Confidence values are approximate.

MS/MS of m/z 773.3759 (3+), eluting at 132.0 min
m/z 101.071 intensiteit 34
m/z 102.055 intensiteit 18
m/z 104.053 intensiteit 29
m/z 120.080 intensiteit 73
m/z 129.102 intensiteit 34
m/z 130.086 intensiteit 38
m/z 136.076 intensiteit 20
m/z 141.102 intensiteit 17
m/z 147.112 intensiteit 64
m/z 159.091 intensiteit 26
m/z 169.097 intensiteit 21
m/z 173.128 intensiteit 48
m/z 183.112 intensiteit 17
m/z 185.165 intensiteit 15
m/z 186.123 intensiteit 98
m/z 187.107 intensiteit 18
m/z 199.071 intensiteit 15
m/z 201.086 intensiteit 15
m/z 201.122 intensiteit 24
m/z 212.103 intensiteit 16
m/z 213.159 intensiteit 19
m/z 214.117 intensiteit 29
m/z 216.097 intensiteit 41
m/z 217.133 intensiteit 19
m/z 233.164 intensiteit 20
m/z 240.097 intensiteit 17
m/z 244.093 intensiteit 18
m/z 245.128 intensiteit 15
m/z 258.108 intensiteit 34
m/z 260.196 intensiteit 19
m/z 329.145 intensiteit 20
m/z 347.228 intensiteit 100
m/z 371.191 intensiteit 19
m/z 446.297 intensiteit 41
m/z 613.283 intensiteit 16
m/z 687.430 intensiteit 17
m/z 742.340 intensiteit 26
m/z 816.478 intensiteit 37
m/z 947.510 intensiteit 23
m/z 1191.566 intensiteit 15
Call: NVQEAAEVASQDEMEQIVSLK
Match probability: 99%
Order not shown by the fragments: N1-V2, Q3-A6, V8-E13, Q16-I17
Ions assigned: 147.11 is y1, 260.20 is y2, 347.23 is y3, 446.30 is y4, 687.43 is y6, 816.48 is y7, 947.51 is y8, 214.12 is b2, 613.28 is b6, 742.34 is b7, 129.10 is y1-H2O, 130.09 is y1-NH3, 186.12 is a2, 169.10 is internal-VS-H2O, 173.13 is internal-SL-CO, 183.11 is internal-SL-H2O, 185.17 is internal-IV-CO, 187.11 is internal-VS, 201.09 is internal-EA, 201.12 is internal-SL, 213.16 is internal-IV, 216.10 is internal-SQ, 240.10 is internal-QE-H2O, 244.09 is internal-QD, 258.11 is internal-QE, 329.15 is internal-QEA, 371.19 is internal-EQI, 101.07 is imm. Q, 102.06 is imm. E, 104.05 is imm. M

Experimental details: Cleaved with trypsin. Fragmentation: HCD; instrument: Q Exactive.